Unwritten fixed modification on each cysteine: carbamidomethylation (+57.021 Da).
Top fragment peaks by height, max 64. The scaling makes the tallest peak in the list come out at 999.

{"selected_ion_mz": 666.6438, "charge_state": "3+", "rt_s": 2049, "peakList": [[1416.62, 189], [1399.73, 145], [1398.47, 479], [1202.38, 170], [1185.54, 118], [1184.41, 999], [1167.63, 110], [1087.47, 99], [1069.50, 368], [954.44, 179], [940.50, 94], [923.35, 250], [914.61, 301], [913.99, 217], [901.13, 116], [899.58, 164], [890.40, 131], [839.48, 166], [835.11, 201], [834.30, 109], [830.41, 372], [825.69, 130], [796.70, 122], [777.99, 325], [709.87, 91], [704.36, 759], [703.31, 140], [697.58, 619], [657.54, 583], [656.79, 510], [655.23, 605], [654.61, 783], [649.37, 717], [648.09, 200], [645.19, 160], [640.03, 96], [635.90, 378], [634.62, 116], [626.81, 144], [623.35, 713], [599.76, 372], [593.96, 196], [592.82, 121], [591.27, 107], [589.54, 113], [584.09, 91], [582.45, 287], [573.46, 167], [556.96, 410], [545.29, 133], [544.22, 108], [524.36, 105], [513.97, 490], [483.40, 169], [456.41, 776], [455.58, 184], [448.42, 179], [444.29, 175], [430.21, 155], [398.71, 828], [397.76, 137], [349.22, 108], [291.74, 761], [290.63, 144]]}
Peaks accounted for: 483.40 y4; 582.45 y5; 291.74 y5++; 697.58 y6; 349.22 y6++; 796.70 y7; 398.71 y7++; 456.41 y8++; 513.97 y9++; 635.90 y11++; 704.36 y12++; 777.99 y13++; 835.11 y14++; 556.96 y14+++; 899.58 y15++; 444.29 b4; 591.27 b5; 1087.47 b9; 544.22 b9++; 1202.38 b10; 1416.62 b12; 923.35 b16++; 954.44 b8-H2O; 830.41 b14-H2O++; 914.61 b16-H2O++; 839.48 b14++ or b7-H2O
Sequence: EAENFHEDDDVDVR(+6)PAK(+6) (very high, 99%)
PTMs: a heavy SILAC label on R14 and a heavy SILAC label on K17
Chemical formula: C71[13C]12H124N24O33
Theoretical neutral mass: 1996.9165 Da
Mass error: -3.5 ppm
Matched intensity: 46%
From protein: Nexilin (Nexn, Q7TPW1)
Residues: 416-432
Species: Mus musculus
Observed mass: 1996.910 Da

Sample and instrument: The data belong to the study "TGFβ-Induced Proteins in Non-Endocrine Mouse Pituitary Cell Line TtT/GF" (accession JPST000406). Biological source: Mus musculus. Conditions of this sample: strain: TtT/GF; material: cultured cells; silac mix: vehicle (light) and TGFβ (heavy); fraction: fraction 2. Enzyme used for proteolysis: trypsin. MS/MS acquired on LTQ Orbitrap. MS2 resolution: low (0.5 m/z tolerance).